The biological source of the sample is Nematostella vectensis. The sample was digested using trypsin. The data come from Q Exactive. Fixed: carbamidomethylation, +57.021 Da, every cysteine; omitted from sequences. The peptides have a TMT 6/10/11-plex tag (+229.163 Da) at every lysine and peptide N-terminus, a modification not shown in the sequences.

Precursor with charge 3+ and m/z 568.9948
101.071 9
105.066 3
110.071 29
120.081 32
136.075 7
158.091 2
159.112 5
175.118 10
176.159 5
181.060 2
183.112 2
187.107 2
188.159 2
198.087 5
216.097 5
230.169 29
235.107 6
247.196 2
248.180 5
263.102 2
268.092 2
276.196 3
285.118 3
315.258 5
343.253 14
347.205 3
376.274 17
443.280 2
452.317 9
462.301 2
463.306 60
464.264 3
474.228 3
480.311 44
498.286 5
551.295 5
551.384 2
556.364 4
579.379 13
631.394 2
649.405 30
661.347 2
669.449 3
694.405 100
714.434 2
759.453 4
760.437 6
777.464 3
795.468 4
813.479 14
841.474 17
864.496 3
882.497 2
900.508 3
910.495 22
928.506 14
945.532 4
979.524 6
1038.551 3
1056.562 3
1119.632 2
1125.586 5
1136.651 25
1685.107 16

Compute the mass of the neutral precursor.
The expression (m/z − 1.00728) × 3 evaluates to 1703.963 Da.

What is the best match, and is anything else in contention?
IHVDFSQSVSK [0.99]

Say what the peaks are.
imm Q 101.071, imm H 110.071, imm F 120.081, internal SV-CO 159.112, internal SV 187.107, internal SQ-H2O 198.087, internal SQ 216.097, intact tag 230.169, internal FS 235.107, internal DF 263.102, a1 315.258, b1 343.253, y1 376.274, a2 452.317, b2-H2O 462.301, y2 463.306, b2 480.311, a3 551.384, b3 579.379, y4-H2O 631.394, y4 649.405, b4 694.405, y5-H2O 759.453, y5-NH3 760.437, y5 777.464, a5 813.479, b5 841.474, y6 864.496, a6 900.508, b6-H2O 910.495, b6 928.506, b7-H2O 1038.551, b7 1056.562, b8-H2O 1125.586

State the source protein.
Peptidyl-prolyl cis-trans isomerase (NEMVEDRAFT_v1g96234, A7RWQ2), residues 311 to 321.

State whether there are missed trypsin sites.
There are none.

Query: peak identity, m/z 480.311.
That's b2 at m/z 480.311, in other words the first 2 residues (IH), charge 1+.